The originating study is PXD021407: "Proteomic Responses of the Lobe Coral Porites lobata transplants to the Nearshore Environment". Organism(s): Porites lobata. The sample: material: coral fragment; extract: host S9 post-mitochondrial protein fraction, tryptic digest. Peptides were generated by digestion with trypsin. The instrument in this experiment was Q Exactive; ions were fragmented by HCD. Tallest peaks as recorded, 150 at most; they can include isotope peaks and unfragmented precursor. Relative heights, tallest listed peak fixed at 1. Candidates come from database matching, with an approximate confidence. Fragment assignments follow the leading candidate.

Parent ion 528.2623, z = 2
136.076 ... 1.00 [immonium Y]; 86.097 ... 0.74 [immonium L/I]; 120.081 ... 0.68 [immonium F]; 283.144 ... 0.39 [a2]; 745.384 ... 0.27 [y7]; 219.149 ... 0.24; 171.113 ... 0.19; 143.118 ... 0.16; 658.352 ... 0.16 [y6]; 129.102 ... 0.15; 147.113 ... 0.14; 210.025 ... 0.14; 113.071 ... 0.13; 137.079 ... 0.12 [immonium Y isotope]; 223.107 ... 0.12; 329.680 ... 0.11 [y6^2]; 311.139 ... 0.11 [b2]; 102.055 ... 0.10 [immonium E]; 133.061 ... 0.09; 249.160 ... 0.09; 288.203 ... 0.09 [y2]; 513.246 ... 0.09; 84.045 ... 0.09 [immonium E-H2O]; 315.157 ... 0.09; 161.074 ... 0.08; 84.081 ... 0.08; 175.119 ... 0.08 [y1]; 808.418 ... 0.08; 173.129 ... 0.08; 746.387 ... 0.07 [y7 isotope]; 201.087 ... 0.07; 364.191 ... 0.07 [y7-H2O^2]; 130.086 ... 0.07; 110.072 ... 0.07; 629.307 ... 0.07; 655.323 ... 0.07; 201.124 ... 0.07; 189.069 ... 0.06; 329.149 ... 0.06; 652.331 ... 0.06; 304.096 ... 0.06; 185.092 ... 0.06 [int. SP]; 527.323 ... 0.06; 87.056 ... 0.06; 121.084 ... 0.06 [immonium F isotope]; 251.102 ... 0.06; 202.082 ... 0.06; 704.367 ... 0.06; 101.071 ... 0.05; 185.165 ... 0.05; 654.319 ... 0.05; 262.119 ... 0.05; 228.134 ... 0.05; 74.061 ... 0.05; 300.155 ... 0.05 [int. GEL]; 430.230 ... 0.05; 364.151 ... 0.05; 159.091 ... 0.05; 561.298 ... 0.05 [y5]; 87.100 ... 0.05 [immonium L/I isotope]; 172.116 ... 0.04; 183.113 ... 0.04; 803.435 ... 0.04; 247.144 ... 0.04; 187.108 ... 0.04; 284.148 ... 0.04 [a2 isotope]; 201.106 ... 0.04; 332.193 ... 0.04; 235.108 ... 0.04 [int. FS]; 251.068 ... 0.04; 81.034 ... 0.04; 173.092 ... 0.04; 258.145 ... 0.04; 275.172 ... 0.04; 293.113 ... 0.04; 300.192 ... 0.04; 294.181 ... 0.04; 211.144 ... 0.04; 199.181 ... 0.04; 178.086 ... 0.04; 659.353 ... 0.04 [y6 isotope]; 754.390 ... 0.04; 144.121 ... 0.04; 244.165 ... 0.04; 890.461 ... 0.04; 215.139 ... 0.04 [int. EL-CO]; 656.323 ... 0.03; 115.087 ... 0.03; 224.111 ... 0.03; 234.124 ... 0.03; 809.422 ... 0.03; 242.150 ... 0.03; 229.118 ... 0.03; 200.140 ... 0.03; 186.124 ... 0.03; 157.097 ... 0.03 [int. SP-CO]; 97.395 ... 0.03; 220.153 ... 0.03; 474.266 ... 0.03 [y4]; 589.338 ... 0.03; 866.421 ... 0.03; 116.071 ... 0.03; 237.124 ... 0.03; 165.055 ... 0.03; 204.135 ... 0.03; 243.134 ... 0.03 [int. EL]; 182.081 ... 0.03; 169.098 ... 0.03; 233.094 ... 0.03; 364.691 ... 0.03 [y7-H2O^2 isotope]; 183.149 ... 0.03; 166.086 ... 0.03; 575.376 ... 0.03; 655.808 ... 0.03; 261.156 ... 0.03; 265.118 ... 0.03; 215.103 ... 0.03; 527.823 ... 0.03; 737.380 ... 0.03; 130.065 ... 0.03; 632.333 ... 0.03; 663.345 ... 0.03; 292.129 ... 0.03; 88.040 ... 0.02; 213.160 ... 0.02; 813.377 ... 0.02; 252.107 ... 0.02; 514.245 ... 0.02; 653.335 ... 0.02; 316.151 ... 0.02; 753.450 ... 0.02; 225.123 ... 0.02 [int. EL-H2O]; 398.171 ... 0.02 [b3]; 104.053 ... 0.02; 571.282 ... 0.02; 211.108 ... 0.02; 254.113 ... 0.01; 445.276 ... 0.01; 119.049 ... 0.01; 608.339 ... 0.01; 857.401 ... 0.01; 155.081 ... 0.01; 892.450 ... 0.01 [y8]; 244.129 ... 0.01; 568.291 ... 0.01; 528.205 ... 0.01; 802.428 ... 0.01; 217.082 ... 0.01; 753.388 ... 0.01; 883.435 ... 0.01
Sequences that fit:
- YFSPSGELR (near certain)
Monoisotopic mass: 1054.5084 Da | Matched intensity: 45% | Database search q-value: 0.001 | Source protein: Aminopeptidase (PLOB_00050145, A0ABN8Q1J9) | Protein's organism: Porites lobata | Neutral mass: 1054.510 Da | Order taken from the database: G6-E7